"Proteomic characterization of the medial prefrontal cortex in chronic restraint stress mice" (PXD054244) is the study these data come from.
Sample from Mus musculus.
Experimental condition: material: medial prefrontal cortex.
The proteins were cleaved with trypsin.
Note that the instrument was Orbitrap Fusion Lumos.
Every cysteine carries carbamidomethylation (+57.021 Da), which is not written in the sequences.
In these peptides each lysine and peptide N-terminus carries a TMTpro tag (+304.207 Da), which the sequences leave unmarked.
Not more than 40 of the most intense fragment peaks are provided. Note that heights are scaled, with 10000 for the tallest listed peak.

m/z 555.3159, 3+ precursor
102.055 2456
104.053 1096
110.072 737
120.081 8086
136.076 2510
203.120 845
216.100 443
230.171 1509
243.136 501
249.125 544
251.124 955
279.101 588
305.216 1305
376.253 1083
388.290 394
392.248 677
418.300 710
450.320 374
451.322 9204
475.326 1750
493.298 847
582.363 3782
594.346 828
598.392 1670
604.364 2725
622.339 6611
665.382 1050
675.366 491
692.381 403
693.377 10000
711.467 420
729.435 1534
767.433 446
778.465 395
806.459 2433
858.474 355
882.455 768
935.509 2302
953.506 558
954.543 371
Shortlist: {"STEALEFMK": "99%"}
Chemical formula: C62[13C]14H124N12[15N]4O22S | Mass error: +6.7 ppm | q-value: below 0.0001 | From protein: BSD domain-containing protein 1 (Bsdc1, Q80Y55) | Residues: 25-33 | Organism: Mus musculus | Residues the ladder does not order: none
Peak assignments:
imm. E 102.06
imm. M 104.05
imm. F 120.08
int. LE 243.14
intact tag 305.22
b1 392.25
y1 451.32
b2 493.30
y2 582.36
a3 594.35
b3 622.34
a4 665.38
b4-18 675.37
b4 693.38
y3 729.44
a5 778.47
b5 806.46
y4 858.47
b6 935.51
y5-17 954.54